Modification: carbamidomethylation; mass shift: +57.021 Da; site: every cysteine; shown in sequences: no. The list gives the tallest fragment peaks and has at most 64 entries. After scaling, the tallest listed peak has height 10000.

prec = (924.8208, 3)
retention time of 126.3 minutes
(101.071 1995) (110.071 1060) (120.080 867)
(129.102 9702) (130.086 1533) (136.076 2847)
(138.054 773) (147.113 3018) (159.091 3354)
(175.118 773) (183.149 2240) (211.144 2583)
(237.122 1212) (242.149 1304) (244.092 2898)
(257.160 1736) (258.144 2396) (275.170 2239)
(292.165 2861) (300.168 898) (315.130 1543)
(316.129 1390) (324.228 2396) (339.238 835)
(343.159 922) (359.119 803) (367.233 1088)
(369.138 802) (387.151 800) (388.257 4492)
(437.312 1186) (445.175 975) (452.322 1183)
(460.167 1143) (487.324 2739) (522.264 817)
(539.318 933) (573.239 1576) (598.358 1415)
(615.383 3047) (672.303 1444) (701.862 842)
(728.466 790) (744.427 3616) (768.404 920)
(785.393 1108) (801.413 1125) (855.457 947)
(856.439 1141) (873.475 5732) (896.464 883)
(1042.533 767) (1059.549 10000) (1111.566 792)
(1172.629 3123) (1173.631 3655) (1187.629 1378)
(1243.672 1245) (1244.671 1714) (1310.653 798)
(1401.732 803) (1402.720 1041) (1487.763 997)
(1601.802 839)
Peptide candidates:
- YKPIILTDDQVDQALWEEQVLQK, probability 99%
Mods: none | Formula: C126H198N30O40 | Backbone bonds with an ion: 14 of 22 | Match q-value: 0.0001 | Protein match: Mitochondrial import inner membrane translocase subunit Tim29 (Timm29, Q8BGX2) | Position in protein: 223-245 | Order not shown by the fragments: Y1-K2, P3-I5, T7-Q10, V11-D12, E18-Q19
Peaks accounted for:
m/z 101.071: imm. Q
m/z 129.102: y1-H2O+
m/z 130.086: y1-NH3+
m/z 136.076: imm. Y
m/z 147.113: y1+
m/z 159.091: imm. W
m/z 183.149: PI-CO internal
m/z 211.144: PI internal
m/z 242.149: LQ internal
m/z 244.092: DQ internal
m/z 257.160: y2-H2O+
m/z 258.144: y2-NH3+
m/z 275.170: y2+
m/z 292.165: b2+
m/z 300.168: LW internal
m/z 315.130: DQA internal
m/z 316.129: WE internal
m/z 324.228: PII internal
m/z 339.238: KPI internal
m/z 343.159: DQV internal
m/z 359.119: DDQ internal
m/z 369.138: EEQ-H2O internal
m/z 387.151: EEQ internal
m/z 388.257: y3+
m/z 437.312: PIIL internal
m/z 445.175: WEE internal
m/z 452.322: KPII internal
m/z 460.167: TDDQ internal
m/z 487.324: y4+
m/z 598.358: b5-NH3+
m/z 615.383: b5+
m/z 728.466: b6+
m/z 744.427: y6+
m/z 855.457: y7-H2O+
m/z 856.439: y7-NH3+
m/z 873.475: y7+
m/z 1042.533: b9-NH3+
m/z 1059.549: y8+
m/z 1172.629: y9+
m/z 1173.631: y9+ iso1
m/z 1187.629: b10+
m/z 1243.672: y10+
m/z 1244.671: y10+ iso1
m/z 1401.732: b12+

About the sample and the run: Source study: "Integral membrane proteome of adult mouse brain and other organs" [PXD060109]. Material from Mus musculus was analysed. The sample: genotype: wild type; material: kidney; extract: integral membrane fraction (carbonate-extracted); time: adult. Digestion protease: trypsin.